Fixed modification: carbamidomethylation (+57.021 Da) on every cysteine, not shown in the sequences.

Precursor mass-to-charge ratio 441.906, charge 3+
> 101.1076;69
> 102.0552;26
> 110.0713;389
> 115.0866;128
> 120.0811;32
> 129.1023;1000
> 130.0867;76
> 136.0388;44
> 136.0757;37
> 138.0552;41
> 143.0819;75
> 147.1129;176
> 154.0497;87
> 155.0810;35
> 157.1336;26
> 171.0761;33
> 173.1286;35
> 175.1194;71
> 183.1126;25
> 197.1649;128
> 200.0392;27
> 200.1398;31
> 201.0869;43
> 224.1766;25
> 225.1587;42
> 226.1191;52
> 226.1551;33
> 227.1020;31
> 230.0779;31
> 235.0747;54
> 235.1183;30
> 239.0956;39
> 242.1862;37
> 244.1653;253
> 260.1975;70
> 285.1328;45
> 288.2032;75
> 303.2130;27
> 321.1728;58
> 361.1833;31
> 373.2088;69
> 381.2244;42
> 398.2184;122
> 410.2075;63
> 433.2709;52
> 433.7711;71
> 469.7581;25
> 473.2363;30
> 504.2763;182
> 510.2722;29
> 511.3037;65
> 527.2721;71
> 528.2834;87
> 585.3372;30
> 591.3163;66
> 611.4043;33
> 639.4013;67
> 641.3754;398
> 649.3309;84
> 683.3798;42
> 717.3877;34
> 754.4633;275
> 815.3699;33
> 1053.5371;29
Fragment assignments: 175.12 -> y1; 288.20 -> y2; 504.28 -> y4; 321.17 -> y5^2+; 469.76 -> y8^2+; 1053.54 -> y9; 527.27 -> y9^2+; 591.32 -> y10^2+; 143.08 -> b2; 473.24 -> b5; 683.38 -> b7; 115.09 -> a2; 101.11 -> immonium K; 102.06 -> immonium E; 110.07 -> immonium H
First choice: AAKDSPLHSEIR [99%]
Modifications: none
Elemental formula: C56H94N18O19
Monoisotopic mass: 1322.6943 Da
Explained intensity: 24%
Residues whose order the peaks leave open: P6-L7, S9-E10
Likely co-fragmented peptide: KIIFHPK/2 at m/z 441.78, with 147.11 -> y1; 242.19 -> b2; 244.17 -> y2; 381.22 -> y3; 639.40 -> b5; 641.38 -> y5; 754.46 -> y6

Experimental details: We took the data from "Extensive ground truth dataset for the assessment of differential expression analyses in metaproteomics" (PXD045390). The protease used was trypsin. The measurements used Orbitrap Exploris 480 as the mass spectrometer and HCD for fragmentation.